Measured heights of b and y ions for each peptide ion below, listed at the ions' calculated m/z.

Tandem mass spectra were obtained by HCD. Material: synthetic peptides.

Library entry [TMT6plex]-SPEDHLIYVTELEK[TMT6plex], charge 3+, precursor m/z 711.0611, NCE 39
<pre>
[317.202,40] b1
[376.276,350] y1
[398.195,999] b5 2+
[454.737,619] b6 2+
[505.318,190] y2
[511.279,220] b7 2+
[543.298,40] b3
[592.811,80] b8 2+
[618.402,180] y3
[658.325,500] b4
[747.445,110] y4
[795.383,190] b5
[848.493,240] y5
[908.468,50] b6
[947.561,110] y6
[1021.552,30] b7
[1110.624,100] y7
</pre>

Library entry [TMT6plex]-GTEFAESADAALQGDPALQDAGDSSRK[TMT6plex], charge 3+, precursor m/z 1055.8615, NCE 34
<pre>
[287.192,40] b1
[353.724,250] y4 2+
[376.276,220] y1
[388.239,50] b2
[475.267,330] y7 2+
[517.282,170] b3
[532.780,30] y8 2+
[596.810,30] y9 2+
[653.352,80] y10 2+
[664.350,210] b4
[706.441,220] y4
[735.387,290] b5
[737.397,999] y12 2+
[823.421,50] y14 2+
[864.430,410] b6
[878.489,80] y6
[887.450,40] y15 2+
[949.526,230] y7
[951.462,140] b7
[1015.029,50] y18 2+
[1022.499,80] b8
[1064.553,110] y8
[1137.526,400] b9
[1192.612,110] y9
[1208.563,220] b10
[1251.617,60] y23 2+
[1279.600,330] b11
[1305.696,110] y10
[1376.733,70] y11
[1392.684,120] b12
[1473.786,460] y12
[1520.743,50] b13
[1588.813,30] y13
[1645.834,90] y14
[1692.791,200] b15
</pre>

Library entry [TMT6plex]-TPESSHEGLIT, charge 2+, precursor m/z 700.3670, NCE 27
<pre>
[233.150,10] y2
[331.218,40] b1
[434.722,70] b6 2+
[499.243,190] b7 2+
[527.754,609] b8 2+
[557.313,10] b3
[584.296,999] b9 2+
[640.838,509] b10 2+
[644.345,10] b4
[731.377,60] b5
[868.436,70] b6
[997.479,20] b7
[1054.500,10] b8
[1069.516,20] y10
[1167.584,20] b9
</pre>

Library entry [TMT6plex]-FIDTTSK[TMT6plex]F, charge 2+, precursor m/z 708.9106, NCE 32
<pre>
[377.239,529] b1
[490.323,270] b2
[523.344,120] y2
[605.350,999] b3
[610.376,200] y3
[626.371,430] b7 2+
[706.397,170] b4
[711.424,210] y4
[807.445,140] b5
[812.472,839] y5
[894.477,80] b6
[927.498,430] y6
[1040.583,430] y7
</pre>